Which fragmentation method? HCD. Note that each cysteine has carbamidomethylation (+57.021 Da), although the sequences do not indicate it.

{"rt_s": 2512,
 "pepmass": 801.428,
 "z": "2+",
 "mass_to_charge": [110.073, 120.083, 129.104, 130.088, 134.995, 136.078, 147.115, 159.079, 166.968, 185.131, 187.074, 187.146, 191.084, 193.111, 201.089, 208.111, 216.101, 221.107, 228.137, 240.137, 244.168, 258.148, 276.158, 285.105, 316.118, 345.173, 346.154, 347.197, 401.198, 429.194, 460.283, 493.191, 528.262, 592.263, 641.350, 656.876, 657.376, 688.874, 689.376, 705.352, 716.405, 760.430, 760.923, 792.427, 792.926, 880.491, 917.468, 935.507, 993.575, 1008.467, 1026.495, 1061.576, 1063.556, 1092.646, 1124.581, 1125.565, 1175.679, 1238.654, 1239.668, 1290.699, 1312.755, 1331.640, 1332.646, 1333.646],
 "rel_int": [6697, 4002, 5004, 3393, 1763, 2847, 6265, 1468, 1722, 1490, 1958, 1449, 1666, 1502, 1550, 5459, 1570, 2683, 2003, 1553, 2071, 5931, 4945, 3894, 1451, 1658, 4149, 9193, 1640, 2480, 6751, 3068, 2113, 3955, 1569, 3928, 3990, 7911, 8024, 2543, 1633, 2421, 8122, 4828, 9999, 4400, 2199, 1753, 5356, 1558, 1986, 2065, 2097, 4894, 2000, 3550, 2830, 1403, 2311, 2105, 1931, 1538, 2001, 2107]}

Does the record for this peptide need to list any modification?
Yes. Modification entry: oxidation on M4.

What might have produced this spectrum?
QPHM[Oxidation]VLSSFVLAEK
Estimated probability: 99%

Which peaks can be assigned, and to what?
147.115 is y1 | 276.158 is y2 | 347.197 is y3 | 460.283 is y4 | 880.491 is y8 | 993.575 is y9 | 1092.646 is y10 | 688.874 is y12²⁺ | 129.104 is y1-H2O | 130.088 is y1-NH3 | 258.148 is y2-H2O | 1175.679 is y11-CH4SO | 656.876 is y12-CH4SO²⁺ | 208.111 is b2-H2O | 345.173 is b3-H2O | 346.154 is b3-NH3 | 493.191 is b4-NH3 | 592.263 is b5-NH3 | 705.352 is b6-NH3 | 792.427 is parent-H2O²⁺ | 792.926 is parent-NH3²⁺ | 185.131 is internal-LA | 201.089 is internal-AE | 285.105 is internal-HM[Oxidation] | 110.073 is Imm-H | 120.083 is Imm-F | 657.376 is y12-CH4SO²⁺+i | 689.376 is y12²⁺+i

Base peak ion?
m/z 792.926 is identified as parent-NH3²⁺, representing the whole peptide after loss of ammonia.

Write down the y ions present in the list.
y1, y2, y3, y4, y8, y9, y10 and y12.

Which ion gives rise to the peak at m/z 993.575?
m/z 993.575 is due to y9, that is, the last 9 residues (LSSFVLAEK), charge 1+.